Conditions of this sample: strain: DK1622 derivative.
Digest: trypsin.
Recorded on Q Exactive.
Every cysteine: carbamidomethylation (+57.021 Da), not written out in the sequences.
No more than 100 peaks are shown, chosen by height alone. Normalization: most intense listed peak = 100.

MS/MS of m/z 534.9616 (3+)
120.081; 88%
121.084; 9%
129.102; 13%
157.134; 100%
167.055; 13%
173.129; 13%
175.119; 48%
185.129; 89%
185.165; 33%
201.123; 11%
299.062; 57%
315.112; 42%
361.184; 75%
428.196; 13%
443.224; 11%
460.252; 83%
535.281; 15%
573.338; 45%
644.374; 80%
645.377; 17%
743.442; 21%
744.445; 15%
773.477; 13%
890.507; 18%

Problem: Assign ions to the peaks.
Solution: 120.081 (imm F), 121.084 (imm F M+1), 157.134 (a2), 175.119 (y1), 185.129 (b2), 315.112 (internal-PGC), 361.184 (y3), 428.196 (internal-PGCL), 443.224 (y4-NH3), 460.252 (y4), 573.338 (y5), 644.374 (y6), 645.377 (y6 M+1), 743.442 (y7), 744.445 (y7 M+1), 890.507 (y8)

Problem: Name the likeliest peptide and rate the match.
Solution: ALTPGCLFVALVGER (99%)

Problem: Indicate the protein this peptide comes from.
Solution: UDP-N-acetylmuramoyl-tripeptide--D-alanyl-D-alanine ligase (murF, Q1D0S6), residues 36 to 50.

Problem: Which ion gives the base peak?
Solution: Ion: a2. m/z: 157.134. Corresponds to the first 2 residues (AL), charge 1+, minus CO.

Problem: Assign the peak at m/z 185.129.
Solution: m/z 185.129 is assigned as b2, that is, the first 2 residues (AL), charge 1+.

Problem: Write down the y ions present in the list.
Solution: y1, y3, y4, y5, y6, y7 and y8.